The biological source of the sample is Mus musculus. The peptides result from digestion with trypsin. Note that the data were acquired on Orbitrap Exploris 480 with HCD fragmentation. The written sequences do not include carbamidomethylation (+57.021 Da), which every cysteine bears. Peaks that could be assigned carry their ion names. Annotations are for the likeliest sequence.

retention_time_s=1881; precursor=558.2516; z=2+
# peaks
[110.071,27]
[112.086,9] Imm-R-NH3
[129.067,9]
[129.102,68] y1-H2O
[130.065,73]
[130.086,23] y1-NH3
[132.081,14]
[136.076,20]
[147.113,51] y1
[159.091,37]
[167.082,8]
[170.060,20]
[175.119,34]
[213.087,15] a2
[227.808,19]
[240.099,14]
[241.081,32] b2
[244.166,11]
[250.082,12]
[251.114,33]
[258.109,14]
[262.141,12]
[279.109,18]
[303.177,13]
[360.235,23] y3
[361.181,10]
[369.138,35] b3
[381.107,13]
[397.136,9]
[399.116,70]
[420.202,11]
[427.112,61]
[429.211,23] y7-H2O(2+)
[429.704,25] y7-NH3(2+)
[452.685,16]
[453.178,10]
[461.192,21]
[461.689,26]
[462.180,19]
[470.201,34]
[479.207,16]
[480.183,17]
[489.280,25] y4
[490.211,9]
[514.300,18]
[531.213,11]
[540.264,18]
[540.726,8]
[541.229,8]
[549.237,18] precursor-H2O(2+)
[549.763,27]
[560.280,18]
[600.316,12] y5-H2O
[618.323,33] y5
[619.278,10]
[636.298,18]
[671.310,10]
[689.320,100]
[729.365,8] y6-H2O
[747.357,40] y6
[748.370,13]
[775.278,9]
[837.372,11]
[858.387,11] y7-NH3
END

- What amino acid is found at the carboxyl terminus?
  It is lysine (K).

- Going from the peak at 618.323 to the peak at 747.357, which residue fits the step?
  For a gap of 129.034, the match is glutamate (E), with residue mass 129.043.

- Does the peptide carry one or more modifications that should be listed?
  Affirmative: cyclisation to pyroglutamate on the N-terminus.

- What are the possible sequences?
  [Gln->pyro-Glu]-QEQEEEGRK
Match confidence: 99%

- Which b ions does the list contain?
  b2 and b3.

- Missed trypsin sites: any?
  1 missed, following R8.

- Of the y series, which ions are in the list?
  y1, y3, y4, y5 and y6.